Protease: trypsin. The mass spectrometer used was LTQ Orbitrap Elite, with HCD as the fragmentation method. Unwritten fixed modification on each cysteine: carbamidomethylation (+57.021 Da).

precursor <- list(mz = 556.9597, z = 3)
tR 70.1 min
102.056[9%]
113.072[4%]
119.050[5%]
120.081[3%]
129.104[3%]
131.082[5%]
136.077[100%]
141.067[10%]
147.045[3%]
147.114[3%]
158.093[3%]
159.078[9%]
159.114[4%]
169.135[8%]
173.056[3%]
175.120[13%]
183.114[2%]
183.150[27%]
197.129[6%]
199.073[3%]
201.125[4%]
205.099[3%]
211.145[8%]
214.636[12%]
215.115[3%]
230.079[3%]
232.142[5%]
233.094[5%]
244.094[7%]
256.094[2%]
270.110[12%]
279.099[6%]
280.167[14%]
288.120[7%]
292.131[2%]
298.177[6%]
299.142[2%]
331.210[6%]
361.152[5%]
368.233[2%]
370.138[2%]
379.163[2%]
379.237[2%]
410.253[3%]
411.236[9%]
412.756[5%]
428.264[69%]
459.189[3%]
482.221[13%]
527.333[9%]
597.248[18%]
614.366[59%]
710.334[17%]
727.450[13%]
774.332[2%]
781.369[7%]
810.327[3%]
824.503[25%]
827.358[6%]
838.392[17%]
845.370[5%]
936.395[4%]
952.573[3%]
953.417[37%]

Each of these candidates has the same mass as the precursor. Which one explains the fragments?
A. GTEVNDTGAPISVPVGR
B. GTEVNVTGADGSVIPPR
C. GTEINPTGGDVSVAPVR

Candidate A, GTEVNDTGAPISVPVGR. b and y ions matched to peaks: 14 for A, 3 for B and 4 for C.

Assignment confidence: 0.99
Fragment ions: 175.120 y1, 232.142 y2, 331.210 y3, 428.264 y4, 214.636 y4^2, 527.333 y5, 614.366 y6, 727.450 y7, 824.503 y8, 412.756 y8^2, 159.078 b2, 288.120 b3, 774.332 b8, 845.370 b9, 158.093 y1-17, 215.115 y2-17, 410.253 y4-18, 411.236 y4-17, 141.067 b2-18, 270.110 b3-18, 827.358 b9-18, 131.082 a2, 169.135 int VP-28, 183.114 int IS-18, 183.150 int PI-28, 197.129 int VP, 201.125 int IS, 211.145 int PI, 230.079 int ND, 280.167 int PIS-18, 298.177 int PIS, 102.056 immonium E